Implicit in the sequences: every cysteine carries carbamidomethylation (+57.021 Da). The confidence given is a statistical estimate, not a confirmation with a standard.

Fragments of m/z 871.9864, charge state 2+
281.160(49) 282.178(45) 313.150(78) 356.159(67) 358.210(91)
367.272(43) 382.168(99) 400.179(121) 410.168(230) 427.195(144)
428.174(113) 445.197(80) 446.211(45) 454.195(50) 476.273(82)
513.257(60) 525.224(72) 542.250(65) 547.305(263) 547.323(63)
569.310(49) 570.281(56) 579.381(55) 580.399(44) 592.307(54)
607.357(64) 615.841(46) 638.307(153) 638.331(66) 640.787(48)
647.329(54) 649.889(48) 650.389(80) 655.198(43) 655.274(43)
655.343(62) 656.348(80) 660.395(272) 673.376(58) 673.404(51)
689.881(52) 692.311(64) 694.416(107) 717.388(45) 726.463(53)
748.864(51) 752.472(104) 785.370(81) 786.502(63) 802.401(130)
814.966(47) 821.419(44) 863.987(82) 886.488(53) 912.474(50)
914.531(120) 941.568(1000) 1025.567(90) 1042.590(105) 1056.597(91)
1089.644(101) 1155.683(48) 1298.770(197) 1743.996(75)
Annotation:
  476.27 y4
  547.31 y5 +A
  660.40 y6 +I
  941.57 y9 +PLA
  1298.77 y12 +PLF
  649.89 y12^2
  445.20 b5
  542.25 b6 +P
  655.34 b7 +L
  802.40 b8 +F
  313.15 b4-H2O
  427.20 b5-H2O
  428.17 b5-NH3
  525.22 b6-NH3
  638.31 b7-NH3
  785.37 b8-NH3
  358.21 internal-PLF
First choice: ASATNPLFPLAIALDTK - fairly high
Modified residues: none | Elemental formula: C80H131N19O24 | Share of listed intensity explained: 48% | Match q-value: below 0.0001 | Protein match: Pyruvate kinase (pyk1, Q10208) | Organism: Schizosaccharomyces pombe | Residues whose order the peaks leave open: A1-N5, P9-A11, L14-K17

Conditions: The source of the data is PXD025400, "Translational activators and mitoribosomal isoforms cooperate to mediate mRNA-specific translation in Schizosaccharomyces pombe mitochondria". Material from Schizosaccharomyces pombe 927 was analysed. Sample details: material: mitochondria; extract: anti-cMyc immunoprecipitate. Peptides were generated by digestion with trypsin. MS used: timsTOF Pro.